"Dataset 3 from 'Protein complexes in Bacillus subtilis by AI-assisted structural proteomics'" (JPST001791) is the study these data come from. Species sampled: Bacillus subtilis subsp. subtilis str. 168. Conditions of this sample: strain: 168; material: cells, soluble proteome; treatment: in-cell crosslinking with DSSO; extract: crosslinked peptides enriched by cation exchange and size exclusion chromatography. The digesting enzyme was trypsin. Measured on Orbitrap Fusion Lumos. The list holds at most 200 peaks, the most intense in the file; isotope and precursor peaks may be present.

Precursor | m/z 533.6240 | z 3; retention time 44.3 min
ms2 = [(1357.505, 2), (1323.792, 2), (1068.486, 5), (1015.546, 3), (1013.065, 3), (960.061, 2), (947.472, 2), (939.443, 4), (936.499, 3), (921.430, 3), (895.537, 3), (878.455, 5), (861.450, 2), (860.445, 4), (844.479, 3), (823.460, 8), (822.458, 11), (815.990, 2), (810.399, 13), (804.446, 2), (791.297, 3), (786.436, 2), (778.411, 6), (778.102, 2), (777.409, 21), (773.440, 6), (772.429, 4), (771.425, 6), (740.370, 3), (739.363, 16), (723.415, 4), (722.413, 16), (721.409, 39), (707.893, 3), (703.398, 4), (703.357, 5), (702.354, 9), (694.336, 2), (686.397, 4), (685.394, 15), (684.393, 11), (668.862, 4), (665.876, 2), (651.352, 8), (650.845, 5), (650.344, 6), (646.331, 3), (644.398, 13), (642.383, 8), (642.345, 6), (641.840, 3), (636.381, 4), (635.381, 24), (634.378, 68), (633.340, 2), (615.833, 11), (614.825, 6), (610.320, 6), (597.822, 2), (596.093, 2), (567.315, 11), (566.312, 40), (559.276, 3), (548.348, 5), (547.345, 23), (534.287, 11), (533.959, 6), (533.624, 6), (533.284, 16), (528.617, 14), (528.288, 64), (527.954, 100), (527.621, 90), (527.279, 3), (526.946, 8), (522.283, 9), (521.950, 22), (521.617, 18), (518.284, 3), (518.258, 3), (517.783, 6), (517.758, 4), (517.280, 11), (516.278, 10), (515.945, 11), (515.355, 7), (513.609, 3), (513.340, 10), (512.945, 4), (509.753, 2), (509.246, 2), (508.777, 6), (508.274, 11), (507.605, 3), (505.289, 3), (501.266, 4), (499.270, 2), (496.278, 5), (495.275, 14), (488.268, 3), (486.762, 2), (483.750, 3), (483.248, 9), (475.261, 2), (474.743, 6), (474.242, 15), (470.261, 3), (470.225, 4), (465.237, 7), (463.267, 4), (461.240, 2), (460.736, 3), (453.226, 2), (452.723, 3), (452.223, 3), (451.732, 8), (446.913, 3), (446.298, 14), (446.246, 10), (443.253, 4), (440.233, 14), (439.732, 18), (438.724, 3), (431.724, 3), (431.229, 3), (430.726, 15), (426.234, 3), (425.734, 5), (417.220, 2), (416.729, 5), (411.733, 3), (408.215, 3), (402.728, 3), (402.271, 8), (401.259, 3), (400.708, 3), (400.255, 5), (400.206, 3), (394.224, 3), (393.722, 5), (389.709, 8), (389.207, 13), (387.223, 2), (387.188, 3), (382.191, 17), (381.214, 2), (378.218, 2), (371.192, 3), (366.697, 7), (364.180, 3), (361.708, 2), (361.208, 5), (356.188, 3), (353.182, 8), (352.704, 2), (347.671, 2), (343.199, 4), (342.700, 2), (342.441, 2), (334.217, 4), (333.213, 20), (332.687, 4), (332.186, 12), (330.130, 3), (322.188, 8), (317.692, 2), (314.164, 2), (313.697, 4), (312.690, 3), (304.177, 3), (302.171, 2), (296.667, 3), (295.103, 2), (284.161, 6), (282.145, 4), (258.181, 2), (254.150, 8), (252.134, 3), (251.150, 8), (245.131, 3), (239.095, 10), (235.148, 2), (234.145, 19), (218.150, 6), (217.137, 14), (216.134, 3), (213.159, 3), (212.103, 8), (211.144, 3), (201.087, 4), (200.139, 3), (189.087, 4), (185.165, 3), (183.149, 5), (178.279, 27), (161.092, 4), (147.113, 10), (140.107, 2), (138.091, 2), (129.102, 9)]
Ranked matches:
1) MIHLAPNTSSTIVSK	0.99
Modifications: none; Molecular formula: C69H119N19O22S; Theoretical neutral mass: 1597.8498 Da; Precursor mass error: +0.2 ppm; Backbone bonds with an ion: 13 of 14; Source protein: Iron-sulfur cluster assembly protein SufB (sufB, O32162); Protein positions: 331-345
Fragment assignments: 147.113 = y1, 234.145 = y2, 333.213 = y3, 446.298 = y4, 547.345 = y5, 634.378 = y6, 317.692 = y6++, 721.409 = y7, 361.208 = y7++, 822.458 = y8, 411.733 = y8++, 936.499 = y9, 517.280 = y10++, 245.131 = b2, 382.191 = b3, 495.275 = b4, 566.312 = b5, 332.186 = b6++, 777.409 = b7, 389.207 = b7++, 878.455 = b8, 439.732 = b8++, 483.248 = b9++, 129.102 = y1-H2O, 216.134 = y2-H2O, 703.398 = y7-H2O, 804.446 = y8-H2O, 402.728 = y8-H2O++, 1015.546 = y10-H2O, 508.274 = y10-H2O++, 668.862 = y13-H2O++, 364.180 = b3-H2O, 860.445 = b8-H2O, 430.726 = b8-H2O++, 947.472 = b9-H2O, 474.242 = b9-H2O++, 517.758 = b10-H2O++, 217.137 = a2, 527.621 = precursor-H2O+++, 533.624 = precursor+++, 161.092 = internal TS-CO, 185.165 = internal IV-CO, 189.087 = internal TS, 212.103 = internal PN, 213.159 = internal IV, 251.150 = internal IH, 284.161 = internal STI-H2O, 302.171 = internal STI, 322.188 = internal HLA, 235.148 = y2 isotope, 332.687 = b6++ isotope, 334.217 = y3 isotope, 361.708 = y7++ isotope, 389.709 = b7++ isotope, 431.229 = b8-H2O++ isotope, 440.233 = b8++ isotope, 474.743 = b9-H2O++ isotope, 483.750 = b9++ isotope, 496.278 = b4 isotope, 508.777 = y10-H2O++ isotope, 517.783 = y10++ isotope, 518.258 = b10-H2O++ isotope, 518.284 = y10++ 2nd isotope, 527.954 = precursor-H2O+++ isotope, 528.288 = precursor-H2O+++ 2nd isotope, 528.617 = precursor-H2O+++ 3rd isotope, 533.959 = precursor+++ isotope, 548.348 = y5 isotope, 567.315 = b5 isotope, 635.381 = y6 isotope, 636.381 = y6 2nd isotope, 722.413 = y7 isotope, 723.415 = y7 2nd isotope, 778.411 = b7 isotope, 823.460 = y8 isotope, 861.450 = b8-H2O isotope